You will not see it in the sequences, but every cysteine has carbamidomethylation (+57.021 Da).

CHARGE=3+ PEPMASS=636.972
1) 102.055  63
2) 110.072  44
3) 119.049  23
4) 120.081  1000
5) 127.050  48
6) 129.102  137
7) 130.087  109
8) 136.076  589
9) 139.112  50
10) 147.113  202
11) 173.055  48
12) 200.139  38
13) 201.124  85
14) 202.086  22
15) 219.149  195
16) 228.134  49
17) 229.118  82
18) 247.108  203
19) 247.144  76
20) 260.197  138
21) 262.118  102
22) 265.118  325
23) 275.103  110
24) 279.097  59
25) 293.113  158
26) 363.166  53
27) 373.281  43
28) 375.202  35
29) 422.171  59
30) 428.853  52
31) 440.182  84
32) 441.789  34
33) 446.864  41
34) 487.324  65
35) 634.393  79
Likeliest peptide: EYFVEYDGGNTFNILK
Posterior probability: 90%
Not ruled out: none close
PTMs: none; Elemental formula: C89H125N19O28; Monoisotopic mass: 1907.8941 Da; Bond coverage: 7 of 15; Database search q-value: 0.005; Order not fixed by the main ion series: E1-Y2, V4-T11
Assigned peaks:
a1	102.055
Imm-F	120.081
y1-H2O	129.102
y1-NH3	130.087
Imm-Y	136.076
y1	147.113
internal-DG	173.055
internal-NI-CO	200.139
internal-VE-CO	201.124
internal-FV-CO	219.149
internal-NI	228.134
internal-VE	229.118
internal-FV	247.144
y2	260.197
internal-FN	262.118
a2	265.118
b2-H2O	275.103
internal-YD	279.097
b2	293.113
internal-NTF	363.166
y3	373.281
internal-FNI	375.202
b3-H2O	422.171
b3	440.182
y4	487.324
y5	634.393

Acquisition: This one is from Rattus norvegicus. Proteins were proteolysed with trypsin.